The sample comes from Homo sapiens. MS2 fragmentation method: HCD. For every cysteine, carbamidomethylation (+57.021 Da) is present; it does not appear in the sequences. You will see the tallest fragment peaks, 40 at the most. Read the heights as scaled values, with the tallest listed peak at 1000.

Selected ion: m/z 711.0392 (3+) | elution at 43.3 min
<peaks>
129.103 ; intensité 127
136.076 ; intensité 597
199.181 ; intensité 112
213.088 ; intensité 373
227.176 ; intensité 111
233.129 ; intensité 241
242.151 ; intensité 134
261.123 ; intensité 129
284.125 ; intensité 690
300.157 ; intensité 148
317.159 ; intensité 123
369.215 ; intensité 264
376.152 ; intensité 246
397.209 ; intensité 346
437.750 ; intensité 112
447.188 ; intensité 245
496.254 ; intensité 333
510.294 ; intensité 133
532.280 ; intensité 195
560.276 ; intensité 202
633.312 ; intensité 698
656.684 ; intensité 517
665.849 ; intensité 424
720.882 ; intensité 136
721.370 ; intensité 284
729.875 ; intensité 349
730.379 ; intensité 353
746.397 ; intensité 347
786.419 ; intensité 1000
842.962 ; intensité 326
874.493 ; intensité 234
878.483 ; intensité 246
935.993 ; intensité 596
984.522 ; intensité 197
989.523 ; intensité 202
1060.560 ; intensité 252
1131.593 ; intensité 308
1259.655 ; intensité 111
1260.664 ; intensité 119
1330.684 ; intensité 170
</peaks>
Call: YPDAILQAQAADKIHSSFR
Posterior probability: 0.99
Monoisotopic mass: 2130.0858 Da; Error: +4.7 ppm; Protein: Plasminogen activator inhibitor 2 (SERPINB2, P05120); Location: 90-108; Organism: Homo sapiens; Neutral mass: 2130.096 Da; Residues whose order the peaks leave open: S16-R19
Peak identities: y4 at 496.254; y5 at 633.312; y5^2 at 317.159; y6 at 746.397; y7 at 874.493; y7^2 at 437.750; y8 at 989.523; y9 at 1060.560; y10 at 1131.593; y11 at 1259.655; y12 at 1330.684; y12^2 at 665.849; y13^2 at 729.875; y14^2 at 786.419; y15^2 at 842.962; y16^2 at 878.483; y17^2 at 935.993; y18^2 at 984.522; y18^3 at 656.684; b2 at 261.123; b3 at 376.152; b4 at 447.188; b5 at 560.276; y13-17^2 at 721.370; a2 at 233.129; a5 at 532.280; int. IL-28 at 199.181; int. PD at 213.088; int. IL at 227.176; int. LQ at 242.151; int. PDA at 284.125; int. DAI at 300.157; int. PDAI at 397.209; int. PDAIL at 510.294; immonium Y at 136.076; y13^2 M+1 at 730.379; y11 M+1 at 1260.664